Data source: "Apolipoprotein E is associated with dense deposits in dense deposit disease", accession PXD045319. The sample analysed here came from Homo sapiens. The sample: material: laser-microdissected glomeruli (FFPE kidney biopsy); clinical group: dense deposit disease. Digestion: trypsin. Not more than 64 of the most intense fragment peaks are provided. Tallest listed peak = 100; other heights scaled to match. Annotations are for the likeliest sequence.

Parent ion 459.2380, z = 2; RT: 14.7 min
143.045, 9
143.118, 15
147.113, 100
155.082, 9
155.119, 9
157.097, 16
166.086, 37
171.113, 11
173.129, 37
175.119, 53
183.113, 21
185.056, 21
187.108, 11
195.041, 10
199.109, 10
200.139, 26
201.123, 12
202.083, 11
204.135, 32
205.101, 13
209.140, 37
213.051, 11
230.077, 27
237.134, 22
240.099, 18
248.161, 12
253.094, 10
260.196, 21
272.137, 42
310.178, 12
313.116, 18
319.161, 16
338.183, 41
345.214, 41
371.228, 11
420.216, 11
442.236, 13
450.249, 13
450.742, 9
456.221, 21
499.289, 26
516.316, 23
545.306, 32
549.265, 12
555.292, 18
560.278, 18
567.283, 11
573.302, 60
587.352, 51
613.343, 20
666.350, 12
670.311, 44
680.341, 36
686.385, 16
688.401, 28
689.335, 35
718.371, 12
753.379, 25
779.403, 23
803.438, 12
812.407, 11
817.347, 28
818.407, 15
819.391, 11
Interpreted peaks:
ion	m/z
y1 +K	147.113
y2 +I	260.196
y4 +QQ	516.316
y5 +A	587.352
y6 +T	688.401
b2 +DN	230.077
y3-NH3	371.228
y4-NH3	499.289
b2-NH3	213.051
b3-H2O	313.116
a2	202.083
Top candidate: DNTAQQIK (near certain)
Chemical formula: C37H64N12O15
Theoretical neutral mass: 916.4614 Da
Explained intensity: 23%
Bonds covered: 5 of 7
Protein's organism: Homo sapiens
Probably mixed in: VM(+15.99)DVHDGK, charge 2, m/z 458.71; its peaks: y2 204.135, y3 319.161, y4 456.221, y5 555.292, y7 817.347